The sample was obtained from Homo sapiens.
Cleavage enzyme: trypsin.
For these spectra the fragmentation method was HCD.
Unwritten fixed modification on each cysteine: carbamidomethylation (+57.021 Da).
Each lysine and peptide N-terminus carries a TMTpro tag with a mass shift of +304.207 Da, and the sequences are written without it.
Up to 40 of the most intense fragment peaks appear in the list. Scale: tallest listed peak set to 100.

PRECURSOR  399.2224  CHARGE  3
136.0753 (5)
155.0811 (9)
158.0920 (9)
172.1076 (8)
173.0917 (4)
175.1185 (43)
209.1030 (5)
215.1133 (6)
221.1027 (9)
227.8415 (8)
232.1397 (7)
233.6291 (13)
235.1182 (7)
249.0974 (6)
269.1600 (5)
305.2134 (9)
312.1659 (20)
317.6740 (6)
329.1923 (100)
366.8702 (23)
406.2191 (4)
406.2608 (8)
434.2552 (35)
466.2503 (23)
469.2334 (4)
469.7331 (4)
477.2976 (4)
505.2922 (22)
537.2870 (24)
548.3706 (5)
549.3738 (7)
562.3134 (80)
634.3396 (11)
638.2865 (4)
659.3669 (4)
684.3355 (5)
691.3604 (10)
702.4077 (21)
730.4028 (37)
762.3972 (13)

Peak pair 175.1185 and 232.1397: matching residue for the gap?
They sit 57.0212 apart, and that matches glycine (G) (residue mass 57.0215).

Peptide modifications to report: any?
No, none to report.

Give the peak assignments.
155.0811 int. GP; 158.0920 y1-NH3+; 175.1185 y1+; 209.1030 int. AH; 215.1133 y2-NH3+; 232.1397 y2+; 233.6291 y4++; 235.1182 int. HP; 305.2134 intact tag; 312.1659 y3-NH3+; 317.6740 y6++; 329.1923 y3+; 406.2608 a1+; 434.2552 b1+; 466.2503 y4+; 477.2976 a2+; 505.2922 b2+; 537.2870 y5+; 562.3134 b3+; 634.3396 y6+; 659.3669 b4+; 691.3604 y7+; 702.4077 a5+; 730.4028 b5+; 762.3972 y8+

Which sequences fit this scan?
EAGPAHPGR, probability 99%

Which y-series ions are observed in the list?
y1, y2, y3, y4, y5, y6, y7 and y8.

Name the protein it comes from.
IQ motif and SEC7 domain-containing protein 2 (IQSEC2, Q5JU85), residues 174 to 182.

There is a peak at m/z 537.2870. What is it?
The ion at m/z 537.2870 is y5+, corresponding to the last 5 residues (AHPGR), charge 1+.

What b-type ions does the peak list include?
b1, b2, b3, b4 and b5.